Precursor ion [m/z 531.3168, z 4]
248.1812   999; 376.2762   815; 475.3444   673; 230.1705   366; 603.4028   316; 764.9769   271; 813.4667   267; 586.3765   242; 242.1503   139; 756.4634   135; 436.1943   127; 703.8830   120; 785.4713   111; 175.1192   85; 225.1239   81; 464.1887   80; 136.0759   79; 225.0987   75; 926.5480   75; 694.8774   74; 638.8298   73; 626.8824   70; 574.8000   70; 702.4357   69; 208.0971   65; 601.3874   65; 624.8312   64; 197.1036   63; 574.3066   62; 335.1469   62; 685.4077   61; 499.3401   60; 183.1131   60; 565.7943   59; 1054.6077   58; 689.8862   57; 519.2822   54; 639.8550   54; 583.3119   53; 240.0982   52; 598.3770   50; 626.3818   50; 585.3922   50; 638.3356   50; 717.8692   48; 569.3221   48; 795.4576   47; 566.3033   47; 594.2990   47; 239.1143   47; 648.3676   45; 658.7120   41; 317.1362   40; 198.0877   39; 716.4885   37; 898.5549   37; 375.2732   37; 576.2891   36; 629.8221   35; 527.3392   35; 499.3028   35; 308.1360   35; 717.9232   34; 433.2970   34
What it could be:
1. [TMT6plex]-LQQSHPLSASQIQVK[TMT6plex] | probable, 90%
PTMs: a TMT 6/10/11-plex tag on the N-terminus and a TMT 6/10/11-plex tag on K15
Molecular formula: C88[13C]8H162N24[15N]2O27
Intensity explained: 37%
Backbone bonds with an ion: 5 of 14
From protein: Spectrin alpha chain, non-erythrocytic 1 (Sptan1, P16546)
Protein positions: 321-335
Taxon: Mus musculus
Measured neutral mass: 2121.238 Da
Residues whose order the peaks leave open: L1-S10
Peaks accounted for:
y1: 376.28
y2: 475.34
y3: 603.40
y4: 716.49
b10^2: 639.86
b11^2: 703.88
y3-H2O: 585.39
y3-NH3: 586.38
b11-H2O^2: 694.88
tag ion: 230.17

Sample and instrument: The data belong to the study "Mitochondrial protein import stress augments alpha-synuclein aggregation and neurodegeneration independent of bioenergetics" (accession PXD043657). This one is from Mus musculus. Sample details: material: spinal cord, Triton X-100 insoluble fraction; extract: 0.5% Triton X-100 insoluble fraction. For digestion, trypsin was used. The instrument in this experiment was Orbitrap Fusion Lumos.